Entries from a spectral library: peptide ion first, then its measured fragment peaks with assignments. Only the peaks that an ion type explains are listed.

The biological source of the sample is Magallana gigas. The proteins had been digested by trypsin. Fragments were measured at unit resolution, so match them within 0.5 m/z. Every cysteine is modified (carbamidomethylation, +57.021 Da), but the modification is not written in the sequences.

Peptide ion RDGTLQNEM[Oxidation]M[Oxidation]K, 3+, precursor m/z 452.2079
272.08 13 b2 or b5(2+)
336.29 40 b6(2+)
342.83 31 y5(2+)
393.48 16 b7(2+)
406.74 39 y6(2+)
412.24 17 b4-18
430.26 37 b4
441.07 100 y3
525.26 8 b5-18
531.40 10 b9(2+)
543.32 87 b5
544.30 29 b5+i
570.23 24 y4
671.35 18 b6
672.31 9 b6+i
684.25 89 y5
685.27 23 y5+i
812.30 8 y6
How sure: 0.99

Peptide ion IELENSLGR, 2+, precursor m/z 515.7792
215.19 19 a2 or y2-17
232.21 8 y2
243.20 38 b2
345.37 8 y3
356.28 9 b3
394.91 16 y7(2+)
432.36 8 y4
485.33 9 b4
486.27 2 b4+i
507.03 28 parent-18(2+)
546.35 23 y5
547.39 6 y5+i
599.43 2 b5
669.42 2 b6-17
675.39 26 y6
676.50 8 y6+i
782.45 3 b7-17
788.47 100 y7
789.47 36 y7+i
799.54 4 b7
917.49 6 y8
918.50 3 y8+i
How sure: 0.99